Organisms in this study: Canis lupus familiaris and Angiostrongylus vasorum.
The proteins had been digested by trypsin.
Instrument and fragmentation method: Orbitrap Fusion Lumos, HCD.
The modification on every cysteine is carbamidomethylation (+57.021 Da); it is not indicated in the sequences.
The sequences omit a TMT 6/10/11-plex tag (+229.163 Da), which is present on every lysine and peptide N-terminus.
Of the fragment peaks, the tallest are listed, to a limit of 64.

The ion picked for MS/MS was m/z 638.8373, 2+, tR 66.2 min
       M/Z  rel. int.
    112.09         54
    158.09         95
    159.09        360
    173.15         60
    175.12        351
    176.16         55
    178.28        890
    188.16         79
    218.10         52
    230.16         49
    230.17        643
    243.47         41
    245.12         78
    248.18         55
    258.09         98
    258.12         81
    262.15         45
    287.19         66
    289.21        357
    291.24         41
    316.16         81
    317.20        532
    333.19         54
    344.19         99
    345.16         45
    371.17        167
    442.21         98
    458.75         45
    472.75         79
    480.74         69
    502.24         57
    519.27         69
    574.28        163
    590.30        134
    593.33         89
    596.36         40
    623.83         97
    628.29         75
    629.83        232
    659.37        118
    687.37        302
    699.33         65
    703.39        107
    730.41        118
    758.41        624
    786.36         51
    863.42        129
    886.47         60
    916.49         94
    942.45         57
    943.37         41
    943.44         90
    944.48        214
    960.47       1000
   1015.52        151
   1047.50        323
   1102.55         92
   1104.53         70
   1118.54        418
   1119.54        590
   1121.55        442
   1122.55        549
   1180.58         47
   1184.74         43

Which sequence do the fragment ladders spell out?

Neutral precursor mass: 1275.660 Da, from m/z 638.8373 at charge 2+.

y series, C-terminal end first, starting from the mass of water plus a proton (19.018):
y1 175.12: +156.10 = R
y2 262.15: +87.03 = S
y3 333.19: +71.04 = A
y4 519.27: +186.08 = W
y5 590.30: +71.03 = A
y6 703.39: +113.09 = L/I
y7 863.42: +160.03 = C(+57.02)
y8 960.47: +97.05 = P
From the last y ion to the intact peptide (MH+): 316.20 = S with the terminal +229.16

b ions: N-terminus first, starting mass one proton (1.007):
b1 317.20: +316.19 = S with the terminal +229.16
b3 574.28: +257.08 = a mass that would fit C(+57.02) + P
b4 687.37: +113.09 = L/I
b5 758.41: +71.04 = A
b6 944.48: +186.07 = W
b7 1015.52: +71.04 = A
b8 1102.55: +87.03 = S
MH+ - H2O - last b ion: 156.11 = R

Match = SPCLAWASR, mass (calc.) = 1275.660 Da. The mass differences alone cannot distinguish L from I.

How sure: 99%
Peak assignments: Imm-R-NH3 112.09, y1-NH3+ 158.09, Imm-W 159.09, y1+ 175.12, intact tag 230.17, y2-NH3+ 245.12, int(PC) 258.09, int(AW) 258.12, y2+ 262.15, a1+ 289.21, y3-NH3+ 316.16, b1+ 317.20, y3+ 333.19, int(CLA) 345.16, int(PCL) 371.17, int(PCLA) 442.21, y8++ 480.74, y4-NH3+ 502.24, y4+ 519.27, b3+ 574.28, y5+ 590.30, int(PCLAW) 628.29, parent-H2O++ 629.83, a4+ 659.37, b4+ 687.37, int(PCLAWA) 699.33, y6+ 703.39, a5+ 730.41, b5+ 758.41, y7+ 863.42, a6+ 916.49, y8-H2O+ 942.45, y8-NH3+ 943.44, b6+ 944.48, y8+ 960.47, b7+ 1015.52, b8+ 1102.55